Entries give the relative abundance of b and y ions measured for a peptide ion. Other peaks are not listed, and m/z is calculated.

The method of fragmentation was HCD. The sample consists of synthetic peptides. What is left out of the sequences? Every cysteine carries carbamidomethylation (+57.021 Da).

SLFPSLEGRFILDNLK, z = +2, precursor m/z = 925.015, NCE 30
1589.832 = 6 <b14>; 1501.837 = 40 <y13>; 1475.789 = 19 <b13>; 1360.762 = 4 <b12>; 1247.678 = 11 <b11>; 1204.668 = 6 <y10>; 1075.626 = 13 <y9>; 987.526 = 5 <b9>; 824.956 = 47 <y14 2+>; 751.422 = 100 <y13 2+>;
602.351 = 11 <y5>; 489.267 = 12 <y4>; 374.240 = 29 <y3>; 348.192 = 14 <b3>; 260.197 = 21 <y2>; 201.123 = 46 <b2>; 147.113 = 22 <y1>

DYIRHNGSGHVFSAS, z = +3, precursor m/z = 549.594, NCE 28
856.406 = 100 <b7>; 771.366 = 12 <b14 2+>; 735.847 = 9 <b13 2+>; 692.331 = 15 <b12 2+>; 685.342 = 61 <b5>; 684.842 = 7 <y13 2+>; 628.300 = 3 <y12 2+>; 618.797 = 37 <b11 2+>; 569.263 = 64 <b10 2+>; 428.707 = 8 <b7 2+>;
411.187 = 3 <y4>; 400.196 = 3 <b6 2+>; 279.098 = 4 <b2>; 264.119 = 2 <y3>; 177.087 = 18 <y2>; 106.050 = 24 <y1>

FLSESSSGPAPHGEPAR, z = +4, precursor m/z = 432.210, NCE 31
988.496 = 16 <y10>; 931.474 = 5 <y9>; 834.422 = 14 <y8>; 763.385 = 77 <y7>; 666.332 = 19 <y6>; 625.300 = 4 <y13 2+>; 599.280 = 63 <b12 2+>; 564.266 = 83 <b5>; 538.268 = 9 <y11 2+>; 529.273 = 100 <y5>;
494.752 = 59 <y10 2+>; 477.234 = 8 <b4>; 472.251 = 6 <y4>; 466.241 = 33 <y9 2+>; 460.216 = 40 <y14 3+>; 417.714 = 8 <y8 2+>; 382.196 = 78 <y7 2+>; 348.192 = 4 <b3>; 343.209 = 34 <y3>; 333.670 = 26 <y6 2+>;
330.170 = 7 <y10 3+>; 311.163 = 16 <y9 3+>; 261.160 = 20 <b2>; 175.119 = 34 <y1>

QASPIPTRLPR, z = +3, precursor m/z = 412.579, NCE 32
852.541 = 1 <y7>; 739.457 = 11 <y6>; 642.405 = 1 <y5>; 554.335 = 15 <y10 2+>; 531.309 = 1 <b10 2+>; 518.817 = 64 <y9 2+>; 475.301 = 62 <y8 2+>; 426.774 = 20 <y7 2+>; 385.256 = 5 <y3>; 370.232 = 100 <y6 2+>;
321.706 = 1 <y5 2+>; 287.135 = 1 <b3>; 272.172 = 4 <y2>; 271.182 = 1 <y4 2+>; 200.103 = 3 <b2>; 193.132 = 1 <y3 2+>; 175.119 = 10 <y1>

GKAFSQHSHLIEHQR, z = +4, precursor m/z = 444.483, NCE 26
932.506 = 1 <y7>; 759.882 = 3 <y12 2+>; 686.347 = 27 <y11 2+>; 682.363 = 8 <y5>; 668.344 = 4 <b12 2+>; 642.831 = 2 <y10 2+>; 619.320 = 1 <b6>; 603.823 = 3 <b11 2+>; 578.802 = 15 <y9 2+>; 569.279 = 17 <y4>;
547.281 = 11 <b10 2+>; 534.271 = 2 <b14 3+>; 530.603 = 100 <y13 3+>; 510.273 = 15 <y8 2+>; 506.924 = 31 <y12 3+>; 491.585 = 1 <b13 3+>; 490.738 = 9 <b9 2+>; 466.757 = 7 <y7 2+>; 457.901 = 14 <y11 3+>; 445.898 = 5 <b12 3+>;
440.236 = 54 <y3>; 428.890 = 1 <y10 3+>; 422.209 = 3 <b8 2+>; 404.229 = 1 <b4>; 402.884 = 1 <b11 3+>; 398.227 = 4 <y6 2+>; 386.204 = 6 <y9 3+>; 378.693 = 4 <b7 2+>; 365.189 = 2 <b10 3+>; 341.685 = 4 <y5 2+>;
340.518 = 2 <y8 3+>; 327.495 = 1 <b9 3+>; 310.164 = 1 <b6 2+>; 303.178 = 7 <y2>; 285.143 = 2 <y4 2+>; 257.161 = 3 <b3>; 220.622 = 5 <y3 2+>; 186.124 = 18 <b2>; 175.119 = 2 <y1>

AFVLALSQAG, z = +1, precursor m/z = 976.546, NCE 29
901.514 = 18 <b9>; 830.477 = 9 <b8>; 702.419 = 20 <b7>; 659.372 = 5 <y7>; 615.386 = 38 <b6>; 546.288 = 16 <y6>; 502.302 = 100 <b5>; 475.251 = 24 <y5>; 431.265 = 48 <b4>; 362.167 = 12 <y4>;
318.181 = 63 <b3>; 275.135 = 9 <y3>; 219.113 = 23 <b2>

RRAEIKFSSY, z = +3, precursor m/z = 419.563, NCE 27
754.468 = 2 <b6>; 744.393 = 3 <y6>; 631.309 = 2 <y5>; 626.373 = 6 <b5>; 538.304 = 90 <b9 2+>; 494.788 = 45 <b8 2+>; 451.272 = 26 <b7 2+>; 377.738 = 29 <b6 2+>; 356.145 = 2 <y3>; 313.690 = 6 <b5 2+>;
269.113 = 47 <y2>; 257.148 = 19 <b4 2+>; 182.081 = 100 <y1>

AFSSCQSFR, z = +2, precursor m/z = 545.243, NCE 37
1018.441 = 3 <y8>; 871.373 = 100 <y7>; 784.341 = 33 <y6>; 697.309 = 22 <y5>; 537.278 = 18 <y4>; 409.219 = 14 <y3>; 392.674 = 1 <y6 2+>; 349.158 = 5 <y5 2+>; 322.187 = 6 <y2>; 306.145 = 1 <b3>;
219.113 = 22 <b2>; 175.119 = 19 <y1>

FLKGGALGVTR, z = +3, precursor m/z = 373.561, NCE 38
730.421 = 15 <y8>; 673.399 = 2 <y7>; 616.378 = 1 <y6>; 574.335 = 13 <b6>; 545.341 = 7 <y5>; 503.298 = 4 <b5>; 446.276 = 1 <b4>; 432.257 = 100 <y4>; 429.761 = 1 <y9 2+>; 375.235 = 14 <y3>;
276.167 = 44 <y2>; 261.160 = 4 <b2>; 188.121 = 1 <y3 2+>; 175.119 = 42 <y1>